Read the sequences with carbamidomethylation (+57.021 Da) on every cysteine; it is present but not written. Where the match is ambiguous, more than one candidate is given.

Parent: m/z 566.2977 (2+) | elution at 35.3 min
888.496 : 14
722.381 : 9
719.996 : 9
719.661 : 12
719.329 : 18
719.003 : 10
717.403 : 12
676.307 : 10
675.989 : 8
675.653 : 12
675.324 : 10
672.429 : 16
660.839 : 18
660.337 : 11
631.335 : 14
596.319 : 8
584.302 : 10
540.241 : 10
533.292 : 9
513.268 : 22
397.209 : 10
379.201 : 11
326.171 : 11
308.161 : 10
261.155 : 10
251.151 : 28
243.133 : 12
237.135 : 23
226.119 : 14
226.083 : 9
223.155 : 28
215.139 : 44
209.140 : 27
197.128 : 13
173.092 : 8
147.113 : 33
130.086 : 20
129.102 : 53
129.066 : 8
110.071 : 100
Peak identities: y1 at 147.113, y6 at 672.429, y8 at 888.496, y1-H2O at 129.102, y1-NH3 at 130.086, b2-H2O at 226.083
Ranking:
1) ENSEALELVK (more likely than not)
Measured neutral mass: 1130.581 Da

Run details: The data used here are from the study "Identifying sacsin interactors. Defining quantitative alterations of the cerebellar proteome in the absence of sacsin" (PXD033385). Organisms in this study: Homo sapiens and Mus musculus. Recorded for this sample: strain: C57BL/6; material: cerebellum; genotype: Sacs knockout; extract: whole tissue lysate (8 M urea); method: Orbitrap Exploris 480. The digest was prepared with trypsin. Fragmentation by HCD.